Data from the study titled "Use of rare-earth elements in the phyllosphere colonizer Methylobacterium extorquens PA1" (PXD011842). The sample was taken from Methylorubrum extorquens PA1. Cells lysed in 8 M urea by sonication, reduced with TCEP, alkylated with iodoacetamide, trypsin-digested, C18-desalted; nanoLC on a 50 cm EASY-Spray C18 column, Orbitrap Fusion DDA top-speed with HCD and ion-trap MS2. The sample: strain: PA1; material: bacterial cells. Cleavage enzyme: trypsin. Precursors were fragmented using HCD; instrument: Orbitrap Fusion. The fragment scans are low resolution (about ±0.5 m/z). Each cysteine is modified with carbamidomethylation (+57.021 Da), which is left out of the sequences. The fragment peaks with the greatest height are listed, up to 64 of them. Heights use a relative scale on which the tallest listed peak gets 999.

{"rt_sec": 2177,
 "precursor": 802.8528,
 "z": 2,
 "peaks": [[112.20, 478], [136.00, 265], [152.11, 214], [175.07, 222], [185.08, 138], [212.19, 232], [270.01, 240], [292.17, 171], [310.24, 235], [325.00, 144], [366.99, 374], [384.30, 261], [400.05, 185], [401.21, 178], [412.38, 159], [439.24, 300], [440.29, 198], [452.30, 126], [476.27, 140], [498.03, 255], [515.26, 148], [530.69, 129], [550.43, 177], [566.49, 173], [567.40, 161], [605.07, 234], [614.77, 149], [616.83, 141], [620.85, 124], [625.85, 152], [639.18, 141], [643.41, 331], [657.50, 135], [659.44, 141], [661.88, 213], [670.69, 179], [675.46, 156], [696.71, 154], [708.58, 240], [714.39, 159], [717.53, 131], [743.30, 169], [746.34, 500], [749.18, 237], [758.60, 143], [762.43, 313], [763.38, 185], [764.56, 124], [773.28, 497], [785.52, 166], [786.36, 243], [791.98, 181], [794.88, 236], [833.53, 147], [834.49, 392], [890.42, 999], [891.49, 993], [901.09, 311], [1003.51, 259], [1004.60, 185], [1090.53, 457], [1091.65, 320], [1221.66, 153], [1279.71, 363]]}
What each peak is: y9 (890.42), y11 (1090.53), y11 M+1 (1091.65), y7 (762.43), b4 (384.30), y10 (1003.51), b2 (212.19), y1 (175.07), y7 M+1 (763.38), y10 M+1 (1004.60), y6 (675.46), y12 (1221.66), b5 (515.26), y8 (833.53)
Peptide call: NPDGMSLGASAENGER
Match probability: 0.99
Chemical formula: C62H101N21O27S
Precursor mass error: +0.9 ppm
Cleavages seen: 9 of 15
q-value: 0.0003
Neutral mass: 1603.691 Da
Residues whose order the peaks leave open: N1-P2, D3-G4, A11-E15